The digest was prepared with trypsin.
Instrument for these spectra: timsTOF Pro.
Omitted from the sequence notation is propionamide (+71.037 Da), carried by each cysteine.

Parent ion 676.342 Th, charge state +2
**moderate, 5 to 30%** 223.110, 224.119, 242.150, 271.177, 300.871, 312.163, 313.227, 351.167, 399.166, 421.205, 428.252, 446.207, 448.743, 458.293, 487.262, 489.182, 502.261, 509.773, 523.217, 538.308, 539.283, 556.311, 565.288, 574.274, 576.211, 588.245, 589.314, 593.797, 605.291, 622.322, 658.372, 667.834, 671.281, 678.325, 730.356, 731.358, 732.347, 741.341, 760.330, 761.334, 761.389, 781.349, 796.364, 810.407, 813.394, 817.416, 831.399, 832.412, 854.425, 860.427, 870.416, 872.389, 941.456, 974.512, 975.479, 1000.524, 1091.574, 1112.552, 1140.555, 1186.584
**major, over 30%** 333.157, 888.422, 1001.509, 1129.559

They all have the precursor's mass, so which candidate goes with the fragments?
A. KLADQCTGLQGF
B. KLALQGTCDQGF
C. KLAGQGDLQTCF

KLADQCTGLQGF, labeled A.

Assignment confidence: high
Ion assignments:
ion	m/z
y2	223.110
internal LQ	242.150
b3	313.227
y3-H2O	333.157
y3	351.167
b4	428.252
internal CTGL	446.207
b5-H2O	538.308
b5-NH3	539.283
b5	556.311
b10^2	565.288
b11^2	593.797
y6-NH3	605.291
y6	622.322
p-NH3^2	667.834
b6	730.356
y7	796.364
b7-H2O	813.394
b7	831.399
a8	860.427
b8-H2O	870.416
b8	888.422
b9	1001.509
b10-NH3	1112.552
b10	1129.559
b11	1186.584